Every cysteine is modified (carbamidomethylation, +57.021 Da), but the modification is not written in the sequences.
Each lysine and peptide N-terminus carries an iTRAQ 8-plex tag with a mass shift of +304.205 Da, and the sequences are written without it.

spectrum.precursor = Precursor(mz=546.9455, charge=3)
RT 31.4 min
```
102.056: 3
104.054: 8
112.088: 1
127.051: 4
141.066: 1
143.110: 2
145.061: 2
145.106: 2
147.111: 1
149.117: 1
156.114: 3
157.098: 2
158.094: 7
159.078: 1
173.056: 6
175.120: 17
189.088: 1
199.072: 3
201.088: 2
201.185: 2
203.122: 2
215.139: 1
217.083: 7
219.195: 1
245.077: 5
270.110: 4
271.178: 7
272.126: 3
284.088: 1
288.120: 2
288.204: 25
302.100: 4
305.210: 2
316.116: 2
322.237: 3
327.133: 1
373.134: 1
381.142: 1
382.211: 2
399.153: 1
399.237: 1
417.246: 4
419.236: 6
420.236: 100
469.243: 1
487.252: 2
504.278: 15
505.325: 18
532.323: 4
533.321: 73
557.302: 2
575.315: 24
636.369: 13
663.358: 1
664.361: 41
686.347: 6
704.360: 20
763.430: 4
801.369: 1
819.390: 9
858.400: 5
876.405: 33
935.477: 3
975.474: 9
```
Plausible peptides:
#1 DLMVGDEASELR [99%]
Modified residues: only the fixed ones
Formula: C61[13C]7H115N18[15N]O25S
Calculated monoisotopic mass: 1637.8237 Da
Explained intensity: 92%
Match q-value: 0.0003
Taxon: Felis catus
Precursor neutral mass: 1637.815 Da
Stretches of unproven order: none
Fragment matches:
* 102.056 = Imm-E
* 104.054 = Imm-M
* 112.088 = Imm-R-NH3
* 141.066 = int AS-H2O
* 145.061 = int GD-CO
* 157.098 = int VG
* 158.094 = y1-NH3
* 159.078 = int AS
* 173.056 = int GD
* 175.120 = y1
* 189.088 = int SE-CO
* 199.072 = int SE-H2O
* 201.088 = int EA
* 217.083 = int SE
* 245.077 = int DE
* 270.110 = int EAS-H2O
* 271.178 = y2-NH3
* 272.126 = int VGD
* 284.088 = int GDE-H2O
* 288.120 = int EAS
* 288.204 = y2
* 302.100 = int GDE
* 305.210 = intact tag
* 316.116 = int DEA
* 373.134 = int GDEA
* 399.237 = y3-H2O
* 417.246 = y3
* 420.236 = b1
* 487.252 = y4-NH3
* 504.278 = y4
* 505.325 = a2
* 533.321 = b2
* 557.302 = y5-H2O
* 575.315 = y5
* 636.369 = a3
* 664.361 = b3
* 686.347 = y6-H2O
* 704.360 = y6
* 763.430 = b4
* 801.369 = y7-H2O
* 819.390 = y7
* 858.400 = y8-H2O
* 876.405 = y8
* 935.477 = b6
* 975.474 = y9

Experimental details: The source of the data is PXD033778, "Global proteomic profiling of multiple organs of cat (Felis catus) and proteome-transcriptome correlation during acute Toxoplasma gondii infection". This sample is of Felis catus origin. Sample conditions: time: 7 days post-infection. The proteins were cleaved with trypsin. MS instrument: TripleTOF 5600.